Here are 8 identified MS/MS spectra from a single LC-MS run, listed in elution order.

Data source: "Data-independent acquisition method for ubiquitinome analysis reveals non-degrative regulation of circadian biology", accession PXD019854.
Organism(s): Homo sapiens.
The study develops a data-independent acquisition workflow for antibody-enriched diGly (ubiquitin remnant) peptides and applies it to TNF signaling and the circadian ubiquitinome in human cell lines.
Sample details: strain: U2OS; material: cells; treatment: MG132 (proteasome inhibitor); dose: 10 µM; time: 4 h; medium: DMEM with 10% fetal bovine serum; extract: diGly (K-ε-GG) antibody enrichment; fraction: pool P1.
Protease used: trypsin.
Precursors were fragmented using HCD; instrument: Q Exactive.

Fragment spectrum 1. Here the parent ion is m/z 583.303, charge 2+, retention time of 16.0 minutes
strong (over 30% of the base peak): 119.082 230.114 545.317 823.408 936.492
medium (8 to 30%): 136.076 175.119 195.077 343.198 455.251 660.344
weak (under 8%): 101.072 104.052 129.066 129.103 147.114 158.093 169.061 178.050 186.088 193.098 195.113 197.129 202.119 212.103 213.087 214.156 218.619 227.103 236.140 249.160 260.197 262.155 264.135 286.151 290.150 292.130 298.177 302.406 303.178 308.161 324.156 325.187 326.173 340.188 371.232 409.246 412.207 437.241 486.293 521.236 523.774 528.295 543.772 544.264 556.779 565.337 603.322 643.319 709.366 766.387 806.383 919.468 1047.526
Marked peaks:
* 101.072 = immonium Q
* 136.076 = immonium Y
* 158.093 = y1-NH3
* 175.119 = y1
* 202.119 = a2
* 212.103 = b2-H2O
* 213.087 = b2-NH3
* 230.114 = b2
* 286.151 = y2-NH3
* 303.178 = y2
* 325.187 = b3-H2O
* 326.173 = b3-NH3
* 343.198 = b3
* 412.207 = y5²⁺
* 521.236 = YDK[+114.0429] internal
* 523.774 = y7-H2O²⁺
* 528.295 = y3-NH3
* 545.317 = y3
* 643.319 = y4-NH3
* 660.344 = y4
* 806.383 = y5-NH3
* 823.408 = y5
* 919.468 = y6-NH3
* 936.492 = y6
* 1047.526 = y7-NH3
Possible peptides:
1. TQLYDK[+114.0429]QR (prob. 0.99)
Calculated monoisotopic mass: 1164.5887 Da
Stretches of unproven order: T1-Q2

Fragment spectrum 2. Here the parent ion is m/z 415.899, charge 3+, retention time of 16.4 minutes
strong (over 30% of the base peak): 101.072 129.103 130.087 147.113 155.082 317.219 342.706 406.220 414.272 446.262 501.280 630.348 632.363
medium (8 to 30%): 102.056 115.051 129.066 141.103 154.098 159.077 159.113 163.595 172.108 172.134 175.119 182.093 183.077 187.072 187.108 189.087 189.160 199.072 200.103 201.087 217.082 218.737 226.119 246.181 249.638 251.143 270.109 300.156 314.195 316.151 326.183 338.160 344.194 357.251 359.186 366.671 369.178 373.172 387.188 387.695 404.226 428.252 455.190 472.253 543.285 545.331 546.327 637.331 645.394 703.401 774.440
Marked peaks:
* 101.072 = immonium Q
* 102.056 = immonium E
* 129.103 = y1-H2O
* 130.087 = y1-NH3
* 147.113 = y1
* 159.113 = y3²⁺
* 163.595 = b2-H2O²⁺
* 246.181 = y2
* 300.156 = VEA internal
* 316.151 = SVE internal
* 317.219 = y3
* 326.183 = b2-H2O
* 344.194 = b2
* 387.188 = ASVE internal
* 428.252 = y4-H2O
* 446.262 = y4
* 472.253 = b3
* 543.285 = b4
* 545.331 = y5
* 632.363 = y6
* 703.401 = y7
* 774.440 = y8
Possible peptides:
1. K[+114.0429]TQAASVEAVK (prob. 0.99)
Calculated monoisotopic mass: 1244.6725 Da
Stretches of unproven order: K1-T2

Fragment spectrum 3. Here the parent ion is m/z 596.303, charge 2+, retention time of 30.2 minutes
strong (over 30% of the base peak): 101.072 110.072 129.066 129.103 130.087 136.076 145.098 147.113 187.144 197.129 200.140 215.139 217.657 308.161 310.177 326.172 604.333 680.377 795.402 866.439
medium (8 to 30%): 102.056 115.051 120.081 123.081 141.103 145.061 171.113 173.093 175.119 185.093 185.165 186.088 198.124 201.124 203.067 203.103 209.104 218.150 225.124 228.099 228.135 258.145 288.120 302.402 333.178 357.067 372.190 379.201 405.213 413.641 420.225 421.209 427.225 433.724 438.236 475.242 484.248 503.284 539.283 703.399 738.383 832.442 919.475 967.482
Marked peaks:
* 101.072 = immonium Q
* 129.103 = y1-H2O
* 130.087 = y1-NH3
* 136.076 = immonium Y
* 147.113 = y1
* 197.129 = a2
* 225.124 = b2
* 288.120 = TAD internal
* 308.161 = b3-H2O
* 310.177 = y2
* 326.172 = b3
* 379.201 = b4-H2O
* 420.225 = y3-H2O
* 421.209 = y3-NH3
* 433.724 = y6²⁺
* 438.236 = y3
* 475.242 = y7-H2O²⁺
* 484.248 = y7²⁺
* 680.377 = y4
* 795.402 = y5
* 866.439 = y6
* 967.482 = y7
Possible peptides:
1. [-17.0265]-QITADK[+114.0429]QYK (prob. 0.99)
Calculated monoisotopic mass: 1190.5932 Da
Stretches of unproven order: Q1-I2

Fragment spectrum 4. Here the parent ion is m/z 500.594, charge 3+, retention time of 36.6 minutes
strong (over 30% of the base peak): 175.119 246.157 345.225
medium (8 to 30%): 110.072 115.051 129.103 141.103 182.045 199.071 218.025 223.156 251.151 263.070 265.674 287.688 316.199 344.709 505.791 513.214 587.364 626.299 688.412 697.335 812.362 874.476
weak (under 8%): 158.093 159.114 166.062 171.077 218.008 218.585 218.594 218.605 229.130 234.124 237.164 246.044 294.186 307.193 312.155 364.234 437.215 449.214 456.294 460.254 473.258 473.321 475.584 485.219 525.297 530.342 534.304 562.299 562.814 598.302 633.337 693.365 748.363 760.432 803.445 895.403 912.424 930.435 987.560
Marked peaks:
* 110.072 = immonium H
* 158.093 = y1-NH3
* 175.119 = y1
* 199.071 = b2-CH4SO
* 223.156 = IH-CO internal
* 229.130 = y2-NH3
* 246.157 = y2
* 251.151 = IH internal
* 263.070 = b2
* 294.186 = y4²⁺
* 312.155 = b3-CH4SO
* 344.709 = y5²⁺
* 345.225 = y3
* 364.234 = IHI internal
* 437.215 = HIAD internal
* 449.214 = b4-CH4SO
* 485.219 = a4
* 513.214 = b4
* 562.299 = b5-CH4SO
* 562.814 = y9²⁺
* 587.364 = y4
* 598.302 = a5
* 626.299 = b5
* 633.337 = b6-CH4SO
* 688.412 = y5
* 697.335 = b6
* 748.363 = b7-CH4SO
* 803.445 = y6
* 812.362 = b7
* 874.476 = y7
* 895.403 = b8-H2O
* 987.560 = y8
Possible peptides:
1. DM[+15.9949]IHIADTK[+114.0429]VAR (prob. 0.99)
Calculated monoisotopic mass: 1498.7562 Da
Stretches of unproven order: D1-M2

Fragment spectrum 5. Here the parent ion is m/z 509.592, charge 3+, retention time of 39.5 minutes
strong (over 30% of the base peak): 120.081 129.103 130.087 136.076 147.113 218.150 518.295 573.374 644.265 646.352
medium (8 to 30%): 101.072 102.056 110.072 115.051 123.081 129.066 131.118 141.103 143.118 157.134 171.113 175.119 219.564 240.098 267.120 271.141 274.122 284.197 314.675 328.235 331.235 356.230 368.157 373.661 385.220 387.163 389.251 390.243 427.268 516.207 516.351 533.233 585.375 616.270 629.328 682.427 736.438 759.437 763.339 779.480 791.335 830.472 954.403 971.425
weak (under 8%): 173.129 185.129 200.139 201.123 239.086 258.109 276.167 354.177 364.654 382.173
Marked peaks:
* 101.072 = immonium Q
* 102.056 = immonium E
* 120.081 = immonium F
* 129.103 = y1-H2O
* 130.087 = y1-NH3
* 136.076 = immonium Y
* 147.113 = y1
* 157.134 = IA-CO internal
* 185.129 = IA internal
* 200.139 = y2-H2O
* 201.123 = y2-NH3
* 218.150 = y2
* 240.098 = EQ-H2O internal
* 258.109 = EQ internal
* 328.235 = K[+114.0429]I-CO internal
* 331.235 = y3
* 356.230 = K[+114.0429]I internal
* 387.163 = b3
* 427.268 = K[+114.0429]IA internal
* 516.207 = b4
* 573.374 = y4
* 616.270 = a5
* 644.265 = b5
* 736.438 = y5
* 763.339 = a6
* 791.335 = b6
* 954.403 = b7
Possible peptides:
1. DDREQFYK[+114.0429]IAK (prob. 0.99)
Calculated monoisotopic mass: 1525.7525 Da
Stretches of unproven order: D1-R3

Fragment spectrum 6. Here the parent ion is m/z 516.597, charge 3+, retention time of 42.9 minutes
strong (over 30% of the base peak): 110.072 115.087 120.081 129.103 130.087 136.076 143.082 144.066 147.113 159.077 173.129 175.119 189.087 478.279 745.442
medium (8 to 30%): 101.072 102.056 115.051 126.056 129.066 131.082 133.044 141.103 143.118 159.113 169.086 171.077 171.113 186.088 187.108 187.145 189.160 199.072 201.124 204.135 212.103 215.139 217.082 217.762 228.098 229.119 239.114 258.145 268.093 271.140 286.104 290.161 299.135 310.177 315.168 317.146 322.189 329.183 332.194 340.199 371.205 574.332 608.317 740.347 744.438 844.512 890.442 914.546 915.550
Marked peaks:
* 102.056 = immonium E
* 110.072 = immonium H
* 129.103 = y1-H2O
* 130.087 = y1-NH3
* 136.076 = immonium Y
* 147.113 = y1
* 310.177 = y2
* 608.317 = b4
* 740.347 = y6
Possible peptides:
1. HK[+114.0429]LDVTSVEDYK (prob. 0.90)
Calculated monoisotopic mass: 1546.7627 Da
Stretches of unproven order: H1-D4, V5-T6, S7-D10

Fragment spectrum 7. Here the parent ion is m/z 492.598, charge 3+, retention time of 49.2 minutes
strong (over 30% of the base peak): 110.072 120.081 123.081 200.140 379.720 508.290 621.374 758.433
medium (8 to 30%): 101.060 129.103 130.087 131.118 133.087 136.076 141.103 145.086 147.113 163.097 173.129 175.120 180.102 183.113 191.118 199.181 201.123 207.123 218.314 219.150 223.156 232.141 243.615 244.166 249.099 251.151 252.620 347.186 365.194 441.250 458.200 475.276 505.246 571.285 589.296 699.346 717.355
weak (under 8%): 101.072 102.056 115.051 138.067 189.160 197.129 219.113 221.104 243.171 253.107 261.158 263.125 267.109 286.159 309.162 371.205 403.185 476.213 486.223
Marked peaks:
* 101.072 = immonium Q
* 110.072 = immonium H
* 129.103 = y1-H2O
* 130.087 = y1-NH3
* 147.113 = y1
* 243.615 = b5-H2O²⁺
* 252.620 = b5²⁺
* 261.158 = y3
* 309.162 = b6²⁺
* 403.185 = b4
* 441.250 = y5-CH4SO
* 486.223 = b5-H2O
* 505.246 = y5
Possible peptides:
1. HAGHTLLQIPM[+15.9949]GGK (prob. 0.90)
Calculated monoisotopic mass: 1474.7715 Da
Stretches of unproven order: H1-H4, L7-I9, P10-M11

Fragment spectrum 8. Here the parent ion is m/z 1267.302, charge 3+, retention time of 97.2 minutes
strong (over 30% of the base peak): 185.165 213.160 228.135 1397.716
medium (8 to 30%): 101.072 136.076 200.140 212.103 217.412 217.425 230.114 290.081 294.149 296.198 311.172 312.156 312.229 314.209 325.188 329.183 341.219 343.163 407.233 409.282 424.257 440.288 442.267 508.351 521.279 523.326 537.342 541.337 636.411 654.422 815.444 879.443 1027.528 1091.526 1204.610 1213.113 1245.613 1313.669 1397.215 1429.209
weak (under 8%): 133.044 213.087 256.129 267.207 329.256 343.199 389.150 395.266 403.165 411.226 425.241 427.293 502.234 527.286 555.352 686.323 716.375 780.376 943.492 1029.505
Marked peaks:
* 101.072 = immonium Q
* 133.044 = immonium C(cam)
* 185.165 = a2
* 213.160 = b2
* 256.129 = PAS internal
* 294.149 = y2
* 311.172 = VQT-H2O internal
* 312.156 = PDV internal
* 312.229 = b3
* 325.188 = QTL-H2O internal
* 329.183 = VQT internal
* 341.219 = LVQ internal
* 343.163 = DVQ internal
* 343.199 = QTL internal
* 403.165 = LC[+57.0215]E internal
* 407.233 = y3
* 425.241 = LPDV internal
* 440.288 = b4
* 442.267 = LVQT internal
* 521.279 = y4
* 523.326 = b5-H2O
* 541.337 = b5
* 636.411 = b6-H2O
* 654.422 = b6
* 716.375 = y6-CH4SO
* 780.376 = y6
* 815.444 = y7-CH4SO
* 879.443 = y7
* 943.492 = b8
* 1027.528 = y9-CH4SO
* 1029.505 = y18²⁺
* 1091.526 = y9
* 1204.610 = y10
* 1397.215 = y26-CH4SO²⁺
* 1397.716 = y26-CH4SO²⁺ M+1
* 1429.209 = y26²⁺
Possible peptides:
1. VLVQTLC[+57.0215]EPASIGFNIGDVQVM[+15.9949]AHLPDVC[+57.0215]VNLM[+15.9949]K (prob. 0.90)
Calculated monoisotopic mass: 3798.8817 Da
Stretches of unproven order: V1-L2, C7-E8, P9-I16, G17-H24, P26-D27, C29-V30, M33-K34